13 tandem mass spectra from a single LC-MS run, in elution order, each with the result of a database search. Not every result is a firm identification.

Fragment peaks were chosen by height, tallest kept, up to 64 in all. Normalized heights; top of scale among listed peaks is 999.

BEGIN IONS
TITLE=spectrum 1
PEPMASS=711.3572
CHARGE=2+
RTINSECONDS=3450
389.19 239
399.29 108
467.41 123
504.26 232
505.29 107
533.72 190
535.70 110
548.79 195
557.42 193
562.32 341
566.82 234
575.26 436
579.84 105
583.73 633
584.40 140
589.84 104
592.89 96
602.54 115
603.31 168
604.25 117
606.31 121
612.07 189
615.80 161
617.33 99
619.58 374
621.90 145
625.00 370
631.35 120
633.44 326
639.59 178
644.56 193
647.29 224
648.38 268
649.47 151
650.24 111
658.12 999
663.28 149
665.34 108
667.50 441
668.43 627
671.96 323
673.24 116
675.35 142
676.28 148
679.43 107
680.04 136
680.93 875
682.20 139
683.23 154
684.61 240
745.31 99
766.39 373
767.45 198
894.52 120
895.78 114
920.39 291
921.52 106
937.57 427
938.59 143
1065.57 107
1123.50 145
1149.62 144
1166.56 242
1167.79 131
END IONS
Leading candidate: GVVTQK(carb)M(ox)DDTIR
Conf.: 90%
Matched intensity: 25% | Neutral mass: 1420.700 Da
Assignments: 389.19: y_3, 467.41: b_5-H2O, 504.26: y_4, 505.29: y_4 13C, 583.73: y_9++, 619.58: y_5, 633.44: y_10++, 766.39: y_6, 767.45: y_6 13C, 937.57: y_7, 938.59: y_7 13C, 1065.57: y_8, 1166.56: y_9

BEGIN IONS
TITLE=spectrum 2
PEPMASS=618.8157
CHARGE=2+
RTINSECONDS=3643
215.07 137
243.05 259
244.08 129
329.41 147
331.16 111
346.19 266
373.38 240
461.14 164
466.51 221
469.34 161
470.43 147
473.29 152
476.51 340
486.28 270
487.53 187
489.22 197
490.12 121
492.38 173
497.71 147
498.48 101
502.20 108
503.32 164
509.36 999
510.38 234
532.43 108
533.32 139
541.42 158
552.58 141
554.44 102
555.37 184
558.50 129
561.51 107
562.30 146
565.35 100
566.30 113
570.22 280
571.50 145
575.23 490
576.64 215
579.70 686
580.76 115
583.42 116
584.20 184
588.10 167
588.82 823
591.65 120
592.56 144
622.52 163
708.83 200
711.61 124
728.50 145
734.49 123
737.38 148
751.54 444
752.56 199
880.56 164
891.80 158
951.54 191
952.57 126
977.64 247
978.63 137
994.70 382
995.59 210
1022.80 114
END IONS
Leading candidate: LENEELYK(carb)R
Conf.: 90%
Matched intensity: 30% | Neutral mass: 1235.617 Da
Assignments: 215.07: a_2, 243.05: b_2, 346.19: y_2, 469.34: b_4-NH3, 486.28: b_4, 509.36: y_3, 510.38: y_3 13C, 622.52: y_4, 728.50: b_6, 751.54: y_5, 752.56: y_5 13C, 880.56: y_6, 994.70: y_7, 995.59: y_7 13C

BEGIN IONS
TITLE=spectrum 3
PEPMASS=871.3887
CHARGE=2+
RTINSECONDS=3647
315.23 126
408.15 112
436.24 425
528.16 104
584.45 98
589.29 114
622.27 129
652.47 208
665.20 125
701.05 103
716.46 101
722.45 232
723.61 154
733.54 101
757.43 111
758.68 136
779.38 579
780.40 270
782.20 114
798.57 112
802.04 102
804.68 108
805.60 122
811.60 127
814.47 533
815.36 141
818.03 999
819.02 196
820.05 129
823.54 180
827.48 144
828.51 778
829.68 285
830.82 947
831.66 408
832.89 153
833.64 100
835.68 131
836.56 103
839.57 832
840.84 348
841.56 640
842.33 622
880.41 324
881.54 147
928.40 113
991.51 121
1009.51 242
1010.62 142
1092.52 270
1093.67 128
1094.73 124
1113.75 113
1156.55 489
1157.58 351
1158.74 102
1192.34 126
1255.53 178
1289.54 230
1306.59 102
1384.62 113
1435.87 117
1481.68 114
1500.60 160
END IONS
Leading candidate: (carb)-AKDEVM(ox)ETGGGGDFAAK
Conf.: 50%
Also possible: AK(carb)DEVM(ox)ETGGGGDFAAK - 40%
Same sequence; the site is what is uncertain.
Neutral mass: 1740.763 Da
Assignments under the best match: 436.24: y_4, 665.20: y_7, 722.45: y_8, 779.38: y_9, 780.40: y_9 13C, 798.57: b_16++, 814.47: y_16++, 880.41: y_10, 881.54: y_10 13C, 1009.51: y_11, 1010.62: y_11 13C, 1156.55: y_12, 1157.58: y_12 13C, 1255.53: y_13, 1289.54: b_13-NH3, 1306.59: b_13, 1384.62: y_14

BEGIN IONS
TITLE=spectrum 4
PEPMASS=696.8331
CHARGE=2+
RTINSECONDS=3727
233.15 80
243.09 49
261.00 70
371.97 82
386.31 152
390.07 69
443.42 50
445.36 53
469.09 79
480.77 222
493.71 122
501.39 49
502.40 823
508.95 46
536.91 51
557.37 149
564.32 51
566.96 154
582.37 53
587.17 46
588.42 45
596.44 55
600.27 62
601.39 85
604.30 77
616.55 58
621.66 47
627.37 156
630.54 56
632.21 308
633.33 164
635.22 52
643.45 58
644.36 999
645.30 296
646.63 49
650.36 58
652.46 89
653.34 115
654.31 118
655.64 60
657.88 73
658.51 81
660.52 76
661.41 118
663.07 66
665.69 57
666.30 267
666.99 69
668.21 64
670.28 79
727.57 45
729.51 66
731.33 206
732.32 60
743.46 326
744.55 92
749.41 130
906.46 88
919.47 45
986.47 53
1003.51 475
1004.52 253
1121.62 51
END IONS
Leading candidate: EMEPYVSK(carb)NPR
Conf.: 90%
Matched intensity: 62% | Neutral mass: 1391.652 Da
Assignments: 233.15: a_2, 243.09: b_2-H2O, 261.00: b_2, 386.31: y_3, 390.07: b_3, 469.09: b_4-H2O, 502.40: y_8++, 557.37: y_4, 566.96: y_9++, 627.37: y_5-NH3, 632.21: y_10++ or b_5-H2O, 644.36: y_5, 645.30: y_5 13C, 650.36: b_5, 731.33: b_6-H2O, 732.32: b_6-H2O 13C, 743.46: y_6, 744.55: y_6 13C, 749.41: b_6, 906.46: y_7, 986.47: y_8-NH3, 1003.51: y_8, 1004.52: y_8 13C, 1121.62: b_9

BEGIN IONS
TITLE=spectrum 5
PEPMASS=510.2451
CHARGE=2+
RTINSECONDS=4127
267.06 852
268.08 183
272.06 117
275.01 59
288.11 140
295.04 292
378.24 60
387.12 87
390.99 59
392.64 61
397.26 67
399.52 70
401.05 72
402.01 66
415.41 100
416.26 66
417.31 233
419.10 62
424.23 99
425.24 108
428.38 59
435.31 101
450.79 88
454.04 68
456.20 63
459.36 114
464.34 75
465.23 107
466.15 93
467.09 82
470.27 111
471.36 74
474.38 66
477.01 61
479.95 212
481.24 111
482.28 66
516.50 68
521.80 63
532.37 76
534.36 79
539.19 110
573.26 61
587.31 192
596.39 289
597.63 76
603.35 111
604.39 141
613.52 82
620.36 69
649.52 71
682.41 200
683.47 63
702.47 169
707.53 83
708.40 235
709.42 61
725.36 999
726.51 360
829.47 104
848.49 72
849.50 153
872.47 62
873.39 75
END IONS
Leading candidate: FFEDYK(carb)K
Conf.: 90%
Matched intensity: 44% | Neutral mass: 1018.476 Da
Assignments: 267.06: a_2, 295.04: b_2, 424.23: b_3, 464.34: y_3-NH3, 481.24: y_3, 539.19: b_4, 596.39: y_4, 702.47: b_5, 708.40: y_5-NH3, 709.42: y_5-NH3 13C, 725.36: y_5, 726.51: y_5 13C, 872.47: y_6, 873.39: b_6

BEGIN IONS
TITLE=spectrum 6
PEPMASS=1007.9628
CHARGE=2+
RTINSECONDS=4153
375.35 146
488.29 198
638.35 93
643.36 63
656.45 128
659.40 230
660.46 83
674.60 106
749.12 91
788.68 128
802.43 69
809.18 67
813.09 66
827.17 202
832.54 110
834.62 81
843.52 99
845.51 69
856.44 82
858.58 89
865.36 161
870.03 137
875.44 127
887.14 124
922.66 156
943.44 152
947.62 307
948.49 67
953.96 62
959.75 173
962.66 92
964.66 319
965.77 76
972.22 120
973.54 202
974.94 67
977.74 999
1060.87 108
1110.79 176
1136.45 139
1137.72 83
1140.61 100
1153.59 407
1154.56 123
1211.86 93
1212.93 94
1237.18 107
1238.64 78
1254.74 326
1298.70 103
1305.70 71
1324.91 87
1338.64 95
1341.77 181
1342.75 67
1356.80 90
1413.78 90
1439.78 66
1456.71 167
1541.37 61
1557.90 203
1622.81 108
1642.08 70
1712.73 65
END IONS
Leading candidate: ELSQTDSTYDSEK(carb)LAER
Conf.: 90%
Matched intensity: 45% | Neutral mass: 2013.911 Da
Assignments: 375.35: y_3, 488.29: y_4, 656.45: b_6-H2O, 659.40: y_5, 660.46: y_5 13C, 674.60: b_6, 788.68: y_6, 834.62: y_14-H2O++ or a_8, 843.52: y_14++, 845.51: b_8-NH3, 856.44: b_15++, 858.58: y_7-NH3, 875.44: y_7, 887.14: y_15++, 943.44: y_16++, 973.54: y_8-NH3, 1140.61: b_10, 1153.59: y_9, 1154.56: y_9 13C, 1254.74: y_10, 1338.64: b_12-H2O, 1341.77: y_11, 1342.75: y_11 13C, 1356.80: b_12, 1439.78: y_12-NH3, 1456.71: y_12, 1557.90: y_13, 1622.81: b_14-H2O

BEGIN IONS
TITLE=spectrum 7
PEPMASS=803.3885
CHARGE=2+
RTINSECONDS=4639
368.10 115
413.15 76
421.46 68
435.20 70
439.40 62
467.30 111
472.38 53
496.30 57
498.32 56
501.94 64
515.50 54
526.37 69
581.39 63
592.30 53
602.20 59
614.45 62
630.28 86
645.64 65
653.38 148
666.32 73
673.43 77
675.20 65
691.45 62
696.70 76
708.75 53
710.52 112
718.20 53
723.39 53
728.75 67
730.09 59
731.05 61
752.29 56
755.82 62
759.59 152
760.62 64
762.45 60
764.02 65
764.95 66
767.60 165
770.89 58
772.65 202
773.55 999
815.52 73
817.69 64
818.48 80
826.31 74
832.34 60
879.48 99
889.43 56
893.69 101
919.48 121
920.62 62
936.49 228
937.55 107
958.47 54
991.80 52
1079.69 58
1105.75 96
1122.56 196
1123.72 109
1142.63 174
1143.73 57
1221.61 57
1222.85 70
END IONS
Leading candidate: QGAQVWGGDDK(carb)FVR
Conf.: 90%
Matched intensity: 24% | Neutral mass: 1604.762 Da
Assignments: 368.10: b_4-NH3, 421.46: y_3, 467.30: b_5-NH3, 592.30: y_4, 653.38: b_6-NH3, 879.48: y_7, 919.48: y_8-NH3, 920.62: y_8-NH3 13C, 936.49: y_8, 937.55: y_8 13C, 1122.56: y_9, 1123.72: y_9 13C, 1221.61: y_10

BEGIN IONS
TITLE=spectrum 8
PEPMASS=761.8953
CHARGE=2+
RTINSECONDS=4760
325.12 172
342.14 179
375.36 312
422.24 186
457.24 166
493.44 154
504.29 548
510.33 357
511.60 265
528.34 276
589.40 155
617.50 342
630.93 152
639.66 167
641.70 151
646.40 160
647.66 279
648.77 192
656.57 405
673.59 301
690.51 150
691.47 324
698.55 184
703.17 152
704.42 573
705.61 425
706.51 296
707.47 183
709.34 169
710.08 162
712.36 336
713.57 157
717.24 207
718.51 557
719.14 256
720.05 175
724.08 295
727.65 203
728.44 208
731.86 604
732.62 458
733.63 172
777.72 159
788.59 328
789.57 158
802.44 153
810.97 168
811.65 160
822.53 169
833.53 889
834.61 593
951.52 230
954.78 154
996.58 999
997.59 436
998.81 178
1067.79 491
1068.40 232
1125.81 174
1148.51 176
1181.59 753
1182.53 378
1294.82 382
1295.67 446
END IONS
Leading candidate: (carb)-GKLNAYESLELSR
Conf.: 55%
Also possible: GK(carb)LNAYESLELSR - 30%
Same sequence; the site is what is uncertain.
Neutral mass: 1521.776 Da
Assignments under the best match: 325.12: b_3-NH3, 342.14: b_3, 375.36: y_3, 504.29: y_4, 510.33: b_5-NH3 or b_9++, 617.50: y_5, 690.51: b_6, 704.42: y_6, 712.36: y_12++, 802.44: b_7-NH3, 833.53: y_7, 834.61: y_7 13C, 996.58: y_8, 997.59: y_8 13C, 1067.79: y_9, 1148.51: b_10, 1181.59: y_10, 1182.53: y_10 13C, 1294.82: y_11

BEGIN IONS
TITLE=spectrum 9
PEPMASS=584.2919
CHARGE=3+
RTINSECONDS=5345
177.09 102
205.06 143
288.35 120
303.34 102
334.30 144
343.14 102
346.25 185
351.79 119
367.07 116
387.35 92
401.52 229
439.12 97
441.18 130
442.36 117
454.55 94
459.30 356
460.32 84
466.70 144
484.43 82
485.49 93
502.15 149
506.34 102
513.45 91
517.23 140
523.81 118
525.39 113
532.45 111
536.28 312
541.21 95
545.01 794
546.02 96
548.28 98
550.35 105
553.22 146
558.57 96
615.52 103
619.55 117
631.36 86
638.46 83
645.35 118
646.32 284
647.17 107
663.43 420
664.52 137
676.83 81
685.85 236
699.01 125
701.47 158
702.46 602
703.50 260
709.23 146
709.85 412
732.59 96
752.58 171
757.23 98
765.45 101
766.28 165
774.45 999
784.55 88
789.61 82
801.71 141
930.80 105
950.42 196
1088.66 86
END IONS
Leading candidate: GFETDISAEVNEIK(carb)R
Conf.: 90%
Matched intensity: 38% | Neutral mass: 1749.854 Da
Assignments: 177.09: a_2, 205.06: b_2, 334.30: b_3, 346.25: y_2, 401.52: y_6++ or y_10+++, 459.30: y_3, 460.32: y_3 13C, 525.39: b_10++, 545.01: y_9++, 550.35: b_5, 645.35: b_6-H2O, 663.43: b_6, 664.52: b_6 13C, 702.46: y_5, 709.85: y_12++, 950.42: b_9, 1088.66: y_9

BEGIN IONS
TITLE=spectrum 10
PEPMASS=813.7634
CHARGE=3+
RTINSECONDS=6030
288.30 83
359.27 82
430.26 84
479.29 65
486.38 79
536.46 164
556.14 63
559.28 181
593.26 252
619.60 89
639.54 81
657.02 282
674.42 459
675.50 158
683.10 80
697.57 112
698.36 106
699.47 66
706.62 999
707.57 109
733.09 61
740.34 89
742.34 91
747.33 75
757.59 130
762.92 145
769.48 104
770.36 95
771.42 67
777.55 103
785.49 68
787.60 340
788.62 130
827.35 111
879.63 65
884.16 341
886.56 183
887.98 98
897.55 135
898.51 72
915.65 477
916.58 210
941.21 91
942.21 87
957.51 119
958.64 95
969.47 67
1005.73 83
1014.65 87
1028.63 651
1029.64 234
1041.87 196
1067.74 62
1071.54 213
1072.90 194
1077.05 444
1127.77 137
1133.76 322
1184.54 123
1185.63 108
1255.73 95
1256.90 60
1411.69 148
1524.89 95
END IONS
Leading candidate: unknown
Neutral mass: 2438.268 Da

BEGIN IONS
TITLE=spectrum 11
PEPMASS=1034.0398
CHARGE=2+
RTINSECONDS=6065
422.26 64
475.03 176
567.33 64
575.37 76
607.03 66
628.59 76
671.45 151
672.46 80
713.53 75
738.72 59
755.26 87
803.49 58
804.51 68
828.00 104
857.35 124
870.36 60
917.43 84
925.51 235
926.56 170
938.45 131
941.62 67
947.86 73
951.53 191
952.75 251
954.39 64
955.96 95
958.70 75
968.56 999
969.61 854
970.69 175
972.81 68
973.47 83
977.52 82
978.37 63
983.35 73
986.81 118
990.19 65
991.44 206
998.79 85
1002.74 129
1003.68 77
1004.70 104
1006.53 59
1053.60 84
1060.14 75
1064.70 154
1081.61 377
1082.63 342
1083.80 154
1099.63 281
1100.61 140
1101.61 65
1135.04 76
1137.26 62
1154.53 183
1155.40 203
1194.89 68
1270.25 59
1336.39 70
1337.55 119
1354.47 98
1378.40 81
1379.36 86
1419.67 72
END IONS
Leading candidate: NDADNLTELIPSLPVEK(carb)R
Conf.: 40%
Neutral mass: 2066.065 Da
Assignments: 671.45: y_5, 672.46: y_5 13C, 951.53: y_8-NH3, 968.56: y_8, 1064.70: y_9-NH3, 1081.61: y_9, 1099.63: b_10, 1100.61: b_10 13C, 1194.89: y_10

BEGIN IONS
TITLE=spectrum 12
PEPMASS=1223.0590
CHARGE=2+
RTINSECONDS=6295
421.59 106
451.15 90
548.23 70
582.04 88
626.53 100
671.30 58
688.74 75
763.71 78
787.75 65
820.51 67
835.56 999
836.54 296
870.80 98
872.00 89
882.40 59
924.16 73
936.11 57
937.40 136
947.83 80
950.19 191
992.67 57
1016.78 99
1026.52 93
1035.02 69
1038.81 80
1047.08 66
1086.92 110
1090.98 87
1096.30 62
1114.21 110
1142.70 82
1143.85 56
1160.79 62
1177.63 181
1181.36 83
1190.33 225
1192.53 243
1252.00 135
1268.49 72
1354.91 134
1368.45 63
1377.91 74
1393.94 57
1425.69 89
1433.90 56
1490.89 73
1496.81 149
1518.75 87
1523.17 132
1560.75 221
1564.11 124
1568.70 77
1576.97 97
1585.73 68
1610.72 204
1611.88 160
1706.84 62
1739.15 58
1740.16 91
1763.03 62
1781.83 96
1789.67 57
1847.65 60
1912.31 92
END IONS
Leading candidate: no peptide assigned
Neutral mass: 2444.103 Da

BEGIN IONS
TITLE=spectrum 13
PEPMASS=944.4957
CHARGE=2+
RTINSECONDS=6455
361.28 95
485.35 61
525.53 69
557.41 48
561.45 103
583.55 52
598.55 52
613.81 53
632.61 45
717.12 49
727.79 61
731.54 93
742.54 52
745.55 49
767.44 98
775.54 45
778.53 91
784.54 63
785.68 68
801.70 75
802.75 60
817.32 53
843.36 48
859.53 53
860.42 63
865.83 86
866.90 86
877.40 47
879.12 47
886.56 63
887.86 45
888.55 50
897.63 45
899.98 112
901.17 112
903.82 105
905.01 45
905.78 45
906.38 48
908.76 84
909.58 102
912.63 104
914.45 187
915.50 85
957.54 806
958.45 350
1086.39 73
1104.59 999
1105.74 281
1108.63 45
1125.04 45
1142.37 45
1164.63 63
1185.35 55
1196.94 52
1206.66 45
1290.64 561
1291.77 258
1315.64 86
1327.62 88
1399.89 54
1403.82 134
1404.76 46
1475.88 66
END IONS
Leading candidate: K(carb)EIALWFPEGIAEWR
Conf.: 80%
Also possible: (carb)-KEIALWFPEGIAEWR - 5%
Same sequence; the site is what is uncertain.
Neutral mass: 1886.977 Da
Assignments under the best match: 361.28: y_2, 485.35: b_4, 561.45: y_4, 598.55: b_5, 731.54: y_6, 767.44: b_6-NH3, 784.54: b_6, 843.36: y_7-NH3, 860.42: y_7, 914.45: b_7-NH3, 915.50: b_7-NH3 13C, 957.54: y_8, 958.45: y_8 13C, 1104.59: y_9, 1105.74: y_9 13C, 1290.64: y_10, 1291.77: y_10 13C, 1327.62: b_11, 1403.82: y_11, 1404.76: y_11 13C

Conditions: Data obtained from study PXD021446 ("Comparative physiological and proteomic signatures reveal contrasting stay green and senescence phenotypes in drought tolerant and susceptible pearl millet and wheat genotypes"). The study covers Triticum aestivum and [Pennisetum] glaucum subsp. monodii. SDS/phenol protein extraction, SDS-PAGE pre-fractionation, in-gel trypsin digestion; 1 µg peptides on EASY-Spray C18 50 cm column, 90 min gradient, nESI-MS/MS on LTQ Orbitrap Elite, top-20 CID data-dependent acquisition; NSAF label-free quantification. Recorded for this sample: extract: total protein, SDS-PAGE pre-fractionated, in-gel tryptic digest. The digestion used trypsin. Run on LTQ Orbitrap Elite, fragmented with CID. Low-resolution MS/MS; allow 0.5 m/z on fragment masses.